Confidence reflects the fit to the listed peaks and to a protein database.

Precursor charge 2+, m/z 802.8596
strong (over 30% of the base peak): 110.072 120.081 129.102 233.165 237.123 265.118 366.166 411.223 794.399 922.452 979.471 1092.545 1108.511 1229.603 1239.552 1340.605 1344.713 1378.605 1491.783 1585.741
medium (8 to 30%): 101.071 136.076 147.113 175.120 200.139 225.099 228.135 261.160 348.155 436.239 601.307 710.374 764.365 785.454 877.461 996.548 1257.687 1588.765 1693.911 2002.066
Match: TYTMEGPDALDPER[+10.0083]
Est. probability: 0.99
Mods: a heavy SILAC label on R14
Calculated mass: 1603.7064 Da
Backbone bonds with an ion: 7 of 13
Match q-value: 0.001
Observed mass: 1603.705 Da
Assignments:
  411.22 y(3)
  710.37 y(6)
  922.45 y(8)
  979.47 y(9)
  1108.51 y(10)
  1239.55 y(11)
  1340.61 y(12)
  265.12 b(2)
  366.17 b(3)
  348.16 b(3)-H2O
  237.12 a(2)
  136.08 immonium Y

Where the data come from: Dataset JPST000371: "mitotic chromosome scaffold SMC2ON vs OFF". The sample is from Gallus gallus. Conditions of this sample: material: mitotic chromosome scaffold; silac mix: SMC2 on versus SMC2 off. Proteolytic enzyme: trypsin. Acquisition was done on LTQ Orbitrap Velos.